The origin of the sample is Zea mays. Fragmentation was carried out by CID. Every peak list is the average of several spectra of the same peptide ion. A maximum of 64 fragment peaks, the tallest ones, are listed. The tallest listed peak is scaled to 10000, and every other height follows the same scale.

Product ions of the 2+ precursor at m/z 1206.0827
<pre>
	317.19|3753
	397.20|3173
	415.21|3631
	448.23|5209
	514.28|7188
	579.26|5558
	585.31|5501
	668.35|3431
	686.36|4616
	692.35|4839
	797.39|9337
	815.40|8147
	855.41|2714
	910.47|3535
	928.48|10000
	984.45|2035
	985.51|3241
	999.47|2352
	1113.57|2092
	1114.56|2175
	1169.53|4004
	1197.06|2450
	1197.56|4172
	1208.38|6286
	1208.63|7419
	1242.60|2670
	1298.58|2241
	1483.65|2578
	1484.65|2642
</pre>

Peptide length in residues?
Residue count: 22.

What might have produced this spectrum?
  DLSVVATEIGQEGQEYLMMAAR: 99%

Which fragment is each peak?
mz,ion
317.19,y3
397.20,b4-H2O
415.21,b4
448.23,y4
514.28,b5
579.26,y5
585.31,b6
668.35,b7-H2O
686.36,b7
692.35,y6
797.39,b8-H2O
815.40,b8
855.41,y7
910.47,b9-H2O
928.48,b9
984.45,y8
985.51,b10
1113.57,b11
1114.56,b11 isotope
1169.53,y10
1197.06,parent-H2O++
1197.56,parent-NH3++
1242.60,b12
1298.58,y11
1483.65,y13
1484.65,y13 isotope

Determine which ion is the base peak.
It is b9 at m/z 928.48: the first 9 residues (DLSVVATEI), charge 1+.